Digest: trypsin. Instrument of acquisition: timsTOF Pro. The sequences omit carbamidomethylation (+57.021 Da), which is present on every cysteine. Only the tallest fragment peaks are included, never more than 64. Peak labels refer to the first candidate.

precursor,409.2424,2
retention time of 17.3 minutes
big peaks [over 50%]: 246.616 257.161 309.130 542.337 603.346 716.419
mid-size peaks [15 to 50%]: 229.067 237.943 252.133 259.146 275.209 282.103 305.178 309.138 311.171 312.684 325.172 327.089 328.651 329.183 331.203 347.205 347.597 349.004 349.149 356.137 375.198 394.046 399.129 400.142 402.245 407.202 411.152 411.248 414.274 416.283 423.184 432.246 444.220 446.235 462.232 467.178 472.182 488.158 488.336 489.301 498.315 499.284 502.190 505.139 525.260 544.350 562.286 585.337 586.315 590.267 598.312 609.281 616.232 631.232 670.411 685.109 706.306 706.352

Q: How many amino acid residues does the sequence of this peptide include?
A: Its length is 7 residues.

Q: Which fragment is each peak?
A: [(257.16, "y2-H2O"), (311.17, "b3-H2O"), (329.18, "b3"), (489.30, "y4"), (585.34, "y5-H2O"), (586.32, "y5-NH3"), (603.35, "y5"), (716.42, "y6")]

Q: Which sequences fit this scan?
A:
1) TLNTLQK (confidence 85%)

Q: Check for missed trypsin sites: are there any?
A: None present.

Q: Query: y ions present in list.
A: y4, y5 and y6.

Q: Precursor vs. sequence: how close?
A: Against the calculated m/z of 409.2425, the error is -0.3 ppm.